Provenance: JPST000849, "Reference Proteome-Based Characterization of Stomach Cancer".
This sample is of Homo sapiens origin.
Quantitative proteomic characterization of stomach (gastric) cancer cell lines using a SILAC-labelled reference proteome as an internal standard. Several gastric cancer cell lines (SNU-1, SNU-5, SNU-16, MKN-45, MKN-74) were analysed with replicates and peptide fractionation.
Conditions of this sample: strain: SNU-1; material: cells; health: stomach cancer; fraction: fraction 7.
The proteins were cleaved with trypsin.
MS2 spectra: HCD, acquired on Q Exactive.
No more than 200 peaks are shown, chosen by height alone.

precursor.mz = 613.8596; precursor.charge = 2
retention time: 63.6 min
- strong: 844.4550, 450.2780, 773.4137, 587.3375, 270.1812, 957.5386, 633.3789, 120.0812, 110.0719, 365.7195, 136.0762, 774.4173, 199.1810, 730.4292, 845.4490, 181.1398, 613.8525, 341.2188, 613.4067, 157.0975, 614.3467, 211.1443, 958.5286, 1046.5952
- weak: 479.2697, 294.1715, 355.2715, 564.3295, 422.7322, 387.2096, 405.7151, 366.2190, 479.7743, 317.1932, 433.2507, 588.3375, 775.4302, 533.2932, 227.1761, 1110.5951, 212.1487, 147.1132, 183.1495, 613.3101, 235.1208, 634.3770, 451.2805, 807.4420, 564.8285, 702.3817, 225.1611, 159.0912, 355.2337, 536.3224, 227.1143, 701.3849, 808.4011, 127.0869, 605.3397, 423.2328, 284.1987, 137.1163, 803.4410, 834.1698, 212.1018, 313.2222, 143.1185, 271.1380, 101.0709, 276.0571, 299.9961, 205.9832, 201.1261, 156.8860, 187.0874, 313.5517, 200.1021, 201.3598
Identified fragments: y7 at 844.4550 | y4 at 450.2780 | y6 at 773.4137 | y5 at 587.3375 | b3 at 270.1812 | y8 at 957.5386 | imm H at 110.0719 | y6 isotope at 774.4173 | internal II-CO at 199.1810 | y1 at 181.1398 | b2 at 157.0975 | b10 at 1046.5952 | y8(2+) at 479.2697 | y5(2+) at 294.1715 | y10(2+) at 564.3295 | y7(2+) at 422.7322 | y6(2+) at 387.2096 | y8(2+) isotope at 479.7743 | y4-NH3 at 433.2507 | y5 isotope at 588.3375 | internal II at 227.1761 | internal HP at 235.1208 | y4 isotope at 451.2805 | y10(2+) isotope at 564.8285 | imm W at 159.0912 | internal GIIA at 355.2337 | p-NH3(2+) at 605.3397 | y7(2+) isotope at 423.2328 | internal GII at 284.1987
ID: VGIIAWHPTAR(+6), probability 99%
Modifications: a heavy SILAC label on R11; Formula: C51[13C]6H89N17O13; Share of listed intensity explained: 54%; Bonds covered: 8 of 10; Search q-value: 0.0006; Protein: Coronin-1B (CORO1B, Q9BR76); Taxon: Homo sapiens; Observed mass: 1225.705 Da; Stretches of unproven order: P8-A10